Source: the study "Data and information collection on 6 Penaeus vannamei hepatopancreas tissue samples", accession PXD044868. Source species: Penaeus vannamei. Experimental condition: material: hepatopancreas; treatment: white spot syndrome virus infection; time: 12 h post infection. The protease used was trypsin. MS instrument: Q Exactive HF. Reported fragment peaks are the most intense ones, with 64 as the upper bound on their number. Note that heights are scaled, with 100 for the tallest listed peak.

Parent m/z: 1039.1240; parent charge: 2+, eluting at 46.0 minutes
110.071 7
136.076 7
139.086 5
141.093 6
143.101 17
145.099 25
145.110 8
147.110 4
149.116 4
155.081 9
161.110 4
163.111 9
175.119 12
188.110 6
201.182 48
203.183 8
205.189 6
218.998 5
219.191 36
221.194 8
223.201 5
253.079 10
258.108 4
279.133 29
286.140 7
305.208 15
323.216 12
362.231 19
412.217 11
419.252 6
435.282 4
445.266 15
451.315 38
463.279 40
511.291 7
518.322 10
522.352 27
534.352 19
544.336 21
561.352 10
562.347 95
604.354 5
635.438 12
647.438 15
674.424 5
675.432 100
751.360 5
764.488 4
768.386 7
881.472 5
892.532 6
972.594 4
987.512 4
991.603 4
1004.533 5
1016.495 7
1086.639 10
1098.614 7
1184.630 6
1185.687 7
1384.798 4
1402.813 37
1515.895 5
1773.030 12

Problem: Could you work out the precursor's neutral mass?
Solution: 2076.233 Da, from (m/z − 1.00728) × 2.

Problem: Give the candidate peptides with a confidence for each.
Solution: [+304.2054]-GTVIPSLNVQEIAK[+304.2054]
Estimated probability: 99%

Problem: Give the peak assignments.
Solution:
451.315 → y1+
522.352 → y2+
635.438 → y3+
892.532 → y5+
991.603 → y6+
1402.813 → y10+
1515.895 → y11+
362.231 → b1+
463.279 → b2+
562.347 → b3+
675.432 → b4+
972.594 → b7+
1086.639 → b8+
1384.798 → y10-H2O+
445.266 → b2-H2O+
544.336 → b3-H2O+
435.282 → a2+
534.352 → a3+
647.438 → a4+
258.108 → int QE
412.217 → int PSLN
305.208 → tag ion

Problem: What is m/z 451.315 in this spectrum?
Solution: It is y1+ at m/z 451.315: the last residue (K), charge 1+.

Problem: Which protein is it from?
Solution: DnaJ homolog subfamily C member 10 (C7M84_004598, A0A423TK25), residues 259 to 272.